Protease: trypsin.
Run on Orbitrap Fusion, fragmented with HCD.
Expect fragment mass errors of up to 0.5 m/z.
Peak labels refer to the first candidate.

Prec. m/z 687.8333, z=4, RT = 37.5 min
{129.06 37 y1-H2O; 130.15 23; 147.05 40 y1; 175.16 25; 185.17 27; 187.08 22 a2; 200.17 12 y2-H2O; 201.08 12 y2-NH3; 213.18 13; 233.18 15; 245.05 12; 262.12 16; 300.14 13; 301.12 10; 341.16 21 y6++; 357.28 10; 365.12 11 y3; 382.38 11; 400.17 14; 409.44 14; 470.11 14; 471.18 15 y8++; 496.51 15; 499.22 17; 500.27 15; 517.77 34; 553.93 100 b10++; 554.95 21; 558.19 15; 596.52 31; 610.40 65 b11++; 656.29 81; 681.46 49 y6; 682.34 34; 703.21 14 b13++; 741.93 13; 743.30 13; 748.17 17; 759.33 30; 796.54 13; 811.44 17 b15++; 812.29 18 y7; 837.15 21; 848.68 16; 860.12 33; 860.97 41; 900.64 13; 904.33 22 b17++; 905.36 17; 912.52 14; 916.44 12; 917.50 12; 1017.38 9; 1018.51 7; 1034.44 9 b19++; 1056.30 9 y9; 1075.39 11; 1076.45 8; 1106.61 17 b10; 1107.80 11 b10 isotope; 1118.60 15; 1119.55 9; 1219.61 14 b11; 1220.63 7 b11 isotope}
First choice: LTHRLTDTPAIVSTDADEMSTQM(ox)AK (confident)
Mods: oxidation on M23; Formula: C113H190N32O43S2; Theoretical neutral mass: 2747.3106 Da; Mass error: -2.4 ppm; Bonds covered: 10 of 24; Neutral mass: 2747.304 Da; Residues the ladder does not order: L1-A10, V12-S13, T14-D15, S20-Q22, M23-A24